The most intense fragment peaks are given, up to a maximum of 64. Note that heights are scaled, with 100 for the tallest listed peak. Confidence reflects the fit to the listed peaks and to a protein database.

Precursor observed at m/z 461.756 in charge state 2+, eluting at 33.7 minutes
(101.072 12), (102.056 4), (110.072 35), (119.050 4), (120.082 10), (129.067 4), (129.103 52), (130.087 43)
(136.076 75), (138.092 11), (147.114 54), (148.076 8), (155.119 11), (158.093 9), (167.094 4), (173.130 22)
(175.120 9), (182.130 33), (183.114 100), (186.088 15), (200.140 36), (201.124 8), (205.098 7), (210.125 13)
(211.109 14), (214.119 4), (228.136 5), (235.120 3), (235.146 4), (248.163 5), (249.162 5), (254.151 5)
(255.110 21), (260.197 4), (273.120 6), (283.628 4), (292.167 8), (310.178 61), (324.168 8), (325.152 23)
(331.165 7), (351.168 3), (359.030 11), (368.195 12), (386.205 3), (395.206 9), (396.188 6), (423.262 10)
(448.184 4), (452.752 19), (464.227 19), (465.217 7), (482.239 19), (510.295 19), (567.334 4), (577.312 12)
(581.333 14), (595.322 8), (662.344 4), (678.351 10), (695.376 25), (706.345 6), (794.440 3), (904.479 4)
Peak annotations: 101.072 [a1]; 129.103 [y1-H2O]; 130.087 [y1-NH3]; 136.076 [Y immonium]; 147.114 [y1]; 158.093 [internal-NA-CO]; 173.130 [internal-SI-CO]; 183.114 [internal-SI-H2O]; 186.088 [internal-NA]; 200.140 [a2]; 201.124 [internal-SI]; 210.125 [b2-H2O]; 211.109 [b2-NH3]; 214.119 [internal-VN]; 228.136 [b2]; 255.110 [internal-NAS-H2O]; 273.120 [internal-NAS]; 292.167 [y2-H2O]; 310.178 [y2]; 324.168 [b3-H2O]; 325.152 [b3-NH3]; 386.205 [internal-NASI]; 395.206 [b4-H2O]; 396.188 [b4-NH3]; 423.262 [y3]; 452.752 [parent-H2O++]; 482.239 [b5-H2O]; 510.295 [y4]; 581.333 [y5]; 595.322 [b6-H2O]; 678.351 [y6-NH3]; 695.376 [y6]; 794.440 [y7]
ID: QVNASIYK
Estimated probability: 0.99
Modifications: none
Formula: C41H67N11O13
Share of listed intensity explained: 74%
Cleavages seen: 7 of 7
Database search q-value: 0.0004
Neutral mass: 921.497 Da
Residues the ladder does not order: none

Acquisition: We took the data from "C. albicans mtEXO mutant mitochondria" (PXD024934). Derived from Candida albicans. Sample details: material: isolated mitochondria; extract: FASP trypsin digest. Proteins were proteolysed with trypsin. Setup: LTQ Orbitrap Elite, HCD.